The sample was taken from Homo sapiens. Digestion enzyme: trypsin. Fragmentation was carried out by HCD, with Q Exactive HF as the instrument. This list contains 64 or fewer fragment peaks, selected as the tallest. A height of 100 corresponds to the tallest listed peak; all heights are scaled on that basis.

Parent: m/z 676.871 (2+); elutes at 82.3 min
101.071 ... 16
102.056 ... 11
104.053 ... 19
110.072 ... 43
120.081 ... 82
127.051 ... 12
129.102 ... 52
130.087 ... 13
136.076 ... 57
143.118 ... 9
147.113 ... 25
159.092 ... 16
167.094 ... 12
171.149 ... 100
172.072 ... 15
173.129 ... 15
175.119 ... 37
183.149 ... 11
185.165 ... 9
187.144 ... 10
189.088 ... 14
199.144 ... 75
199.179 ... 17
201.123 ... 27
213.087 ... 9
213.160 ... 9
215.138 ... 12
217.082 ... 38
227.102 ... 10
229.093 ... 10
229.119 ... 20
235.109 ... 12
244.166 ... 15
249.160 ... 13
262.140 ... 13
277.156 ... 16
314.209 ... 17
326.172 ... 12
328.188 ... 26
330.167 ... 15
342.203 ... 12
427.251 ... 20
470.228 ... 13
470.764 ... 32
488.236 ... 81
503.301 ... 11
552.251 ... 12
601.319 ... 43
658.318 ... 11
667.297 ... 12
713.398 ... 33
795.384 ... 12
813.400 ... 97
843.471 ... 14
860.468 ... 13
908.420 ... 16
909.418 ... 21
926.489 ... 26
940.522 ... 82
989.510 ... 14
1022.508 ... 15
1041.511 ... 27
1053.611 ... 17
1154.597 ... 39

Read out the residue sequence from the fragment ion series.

Precursor record: m/z 676.871 | charge 2+ | neutral mass 1351.727 Da.

Here is the y series, read from the C-terminus and starting from water plus a proton (19.018):
y1 147.113: +128.095 = K
y2 262.140: +115.027 = D
y4 488.236: +226.096 = a mass that would fit E + P
y5 601.319: +113.083 = L/I
y7 813.400: +212.081 = a mass that would fit D + P
y8 926.489: +113.089 = L/I
y9 1041.511: +115.022 = D
y10 1154.597: +113.086 = L/I
Difference between MH+ and the last y ion: 198.14 = possibly V + V

b ions, from the N-terminus, starting at a proton (1.007):
b2 199.144: +198.137 = possibly V + V
b4 427.251: +228.107 = a mass that would fit D + L/I, or E + V, or M + P

So far the sequence reads (198.137 Da)LDL(212.081 Da)L(226.096 Da)DK, with masses in place of the unread parts. Any L could be I.

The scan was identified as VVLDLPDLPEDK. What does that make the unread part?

198.137: VV, 198.137 by calculation
212.081: PD, 212.080 by calculation
226.096: PE, 226.095 by calculation
Calculated mass 1351.723 Da; observed 1351.727 Da.

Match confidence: near certain
Fragment assignments: 171.149 a2, 813.400 y7, 488.236 y4, 199.144 b2, 129.102 y1-H2O, 601.319 y5, 1154.597 y10, 1041.511 y9, 926.489 y8, 328.188 internal-VLD, 147.113 y1, 427.251 b4, 130.087 y1-NH3, 262.140 y2, 470.228 y4-H2O, 795.384 y7-H2O, 667.297 internal-PDLPED, 326.172 internal-DLP, 342.203 internal-LDL, 102.056 imm(E)